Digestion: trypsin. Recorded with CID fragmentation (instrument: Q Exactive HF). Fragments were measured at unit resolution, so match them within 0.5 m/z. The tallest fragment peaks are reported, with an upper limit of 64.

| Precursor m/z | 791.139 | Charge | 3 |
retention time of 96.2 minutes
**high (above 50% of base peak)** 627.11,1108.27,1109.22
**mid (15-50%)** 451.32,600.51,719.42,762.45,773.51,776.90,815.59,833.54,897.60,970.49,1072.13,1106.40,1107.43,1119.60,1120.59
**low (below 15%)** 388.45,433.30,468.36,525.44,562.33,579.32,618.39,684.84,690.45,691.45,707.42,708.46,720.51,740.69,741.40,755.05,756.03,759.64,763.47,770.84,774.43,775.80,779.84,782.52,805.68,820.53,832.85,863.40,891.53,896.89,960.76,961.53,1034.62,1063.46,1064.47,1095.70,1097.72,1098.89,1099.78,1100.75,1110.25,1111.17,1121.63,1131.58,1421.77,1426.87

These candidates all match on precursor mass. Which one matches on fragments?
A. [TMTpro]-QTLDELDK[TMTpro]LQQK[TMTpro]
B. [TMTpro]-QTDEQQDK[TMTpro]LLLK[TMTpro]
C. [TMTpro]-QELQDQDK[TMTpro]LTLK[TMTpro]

A = [TMTpro]-QTLDELDK[TMTpro]LQQK[TMTpro]. How many b and y ions does each candidate match? 18 for A, 5 for B and 5 for C.

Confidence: almost certain, 99%
Annotation:
| m/z | ion |
|---|---|
| 451.32 | y(1) |
| 562.33 | y(2)-NH3 |
| 579.32 | y(2) |
| 627.11 | y(5)²⁺ |
| 690.45 | y(3)-NH3 |
| 707.42 | y(3) |
| 708.46 | y(3)+i |
| 762.45 | b(4) |
| 776.90 | b(8)²⁺ |
| 805.68 | y(8)²⁺ |
| 820.53 | y(4) |
| 832.85 | b(9)²⁺ |
| 891.53 | b(5) |
| 896.89 | b(10)²⁺ |
| 970.49 | y(11)²⁺ |
| 1119.60 | b(7) |